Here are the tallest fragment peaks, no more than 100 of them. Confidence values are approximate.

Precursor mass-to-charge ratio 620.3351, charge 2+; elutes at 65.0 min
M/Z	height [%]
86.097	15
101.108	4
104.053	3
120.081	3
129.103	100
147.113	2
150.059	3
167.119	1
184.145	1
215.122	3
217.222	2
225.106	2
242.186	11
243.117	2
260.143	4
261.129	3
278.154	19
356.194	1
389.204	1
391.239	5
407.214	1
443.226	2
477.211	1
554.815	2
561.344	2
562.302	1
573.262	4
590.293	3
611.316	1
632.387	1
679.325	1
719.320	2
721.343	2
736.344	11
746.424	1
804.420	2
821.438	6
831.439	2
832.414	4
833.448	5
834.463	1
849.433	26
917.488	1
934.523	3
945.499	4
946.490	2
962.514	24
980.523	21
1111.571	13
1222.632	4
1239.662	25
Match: KMFSNAGILKM - 99%
PTMs: none
Elemental formula: C55H94N14O14S2
Precursor error: +3.3 ppm
Intensity explained: 58%
Protein: Intraflagellar transport protein 88 homolog (IFT88, Q13099)
Protein's organism: Homo sapiens
Measured neutral mass: 1238.656 Da
Residues the ladder does not order: none
Fragment assignments: 86.097 [L/I immonium]; 101.108 [a1]; 104.053 [M immonium]; 120.081 [F immonium]; 150.059 [y1]; 242.186 [int(LK)]; 243.117 [b2-NH3]; 260.143 [b2]; 261.129 [y2-NH3]; 278.154 [y2]; 356.194 [int(NAGI)]; 389.204 [b3-H2O]; 391.239 [y3]; 407.214 [b3]; 561.344 [y5]; 632.387 [y6]; 679.325 [b6]; 719.320 [b7-NH3]; 736.344 [b7]; 746.424 [y7]; 821.438 [a8]; 849.433 [b8]; 934.523 [a9]; 962.514 [b9]; 980.523 [y9]; 1111.571 [y10]; 1239.662 [prec]

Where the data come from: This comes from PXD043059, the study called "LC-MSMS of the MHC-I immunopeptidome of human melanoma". The analysed material came from Homo sapiens. Conditions of this sample: extract: MHC class I immunoprecipitated peptides. Digestion enzyme: none used. These spectra were measured on orbitrap.